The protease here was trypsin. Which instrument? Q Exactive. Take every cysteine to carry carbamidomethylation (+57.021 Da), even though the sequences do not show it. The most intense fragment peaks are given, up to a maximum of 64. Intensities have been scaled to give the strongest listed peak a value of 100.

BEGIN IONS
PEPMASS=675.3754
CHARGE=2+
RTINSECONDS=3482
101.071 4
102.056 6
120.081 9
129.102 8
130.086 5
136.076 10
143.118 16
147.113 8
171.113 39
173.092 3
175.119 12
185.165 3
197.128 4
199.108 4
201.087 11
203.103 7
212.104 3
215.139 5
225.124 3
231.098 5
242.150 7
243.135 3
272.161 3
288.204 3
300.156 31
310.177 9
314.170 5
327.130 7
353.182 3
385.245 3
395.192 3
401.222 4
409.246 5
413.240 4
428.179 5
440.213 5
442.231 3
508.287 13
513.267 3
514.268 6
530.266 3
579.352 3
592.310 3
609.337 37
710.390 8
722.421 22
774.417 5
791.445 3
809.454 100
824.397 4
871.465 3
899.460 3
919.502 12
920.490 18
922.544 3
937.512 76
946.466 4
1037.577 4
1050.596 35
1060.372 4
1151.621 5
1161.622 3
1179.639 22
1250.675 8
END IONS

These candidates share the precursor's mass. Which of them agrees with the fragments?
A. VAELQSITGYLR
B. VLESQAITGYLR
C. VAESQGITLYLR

A, peptide VAELQSITGYLR. Totals of matched b and y ions: 13 for A, 6 for B and 7 for C.

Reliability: 99%
Peaks accounted for:
mz,ion
101.071,imm Q
102.056,imm E
136.076,imm Y
143.118,a2
171.113,b2
173.092,int(AE-CO)
175.119,y1
197.128,int(IT-H2O)
201.087,int(AE)
215.139,int(IT)
225.124,int(EL-H2O)
242.150,int(LQ)
243.135,int(EL)
272.161,a3
288.204,y2
300.156,b3
314.170,int(AEL)
385.245,a4
413.240,b4
442.231,int(AELQ)
508.287,y4
592.310,y5-NH3
609.337,y5
722.421,y6
791.445,y7-H2O
809.454,y7
919.502,y8-H2O
920.490,y8-NH3
937.512,y8
1050.596,y9
1161.622,y10-H2O
1179.639,y10
1250.675,y11